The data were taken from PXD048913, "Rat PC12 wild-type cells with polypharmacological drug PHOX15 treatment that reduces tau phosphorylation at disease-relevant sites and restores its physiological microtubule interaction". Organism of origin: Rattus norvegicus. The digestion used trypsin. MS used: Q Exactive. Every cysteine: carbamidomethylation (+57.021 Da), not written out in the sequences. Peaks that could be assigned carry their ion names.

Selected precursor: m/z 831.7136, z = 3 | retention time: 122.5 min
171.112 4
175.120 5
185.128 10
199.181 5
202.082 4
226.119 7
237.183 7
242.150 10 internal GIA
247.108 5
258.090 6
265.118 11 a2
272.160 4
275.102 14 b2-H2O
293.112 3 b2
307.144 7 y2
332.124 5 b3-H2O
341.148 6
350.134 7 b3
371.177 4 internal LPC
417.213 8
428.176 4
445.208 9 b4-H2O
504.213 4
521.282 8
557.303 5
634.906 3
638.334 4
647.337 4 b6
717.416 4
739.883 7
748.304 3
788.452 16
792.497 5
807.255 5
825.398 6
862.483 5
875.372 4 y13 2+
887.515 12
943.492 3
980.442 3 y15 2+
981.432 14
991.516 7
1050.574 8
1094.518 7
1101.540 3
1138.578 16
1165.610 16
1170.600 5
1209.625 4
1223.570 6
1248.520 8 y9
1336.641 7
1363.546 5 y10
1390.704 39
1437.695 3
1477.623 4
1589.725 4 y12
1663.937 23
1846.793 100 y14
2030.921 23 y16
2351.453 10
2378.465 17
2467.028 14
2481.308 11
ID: EYGIALPCLLDADRYFCECK (99%)
Modified residues: only the fixed ones
Elemental formula: C109H165N27O34S3
Precursor mass error: +0.6 ppm
Intensity explained: 37%
Cleavages seen: 10 of 19
Looks chimeric with: LLNNAFEELVAFQR [z=2] - y1 175.120, y4 521.282, y7 862.483, y8 991.516, y10 1209.625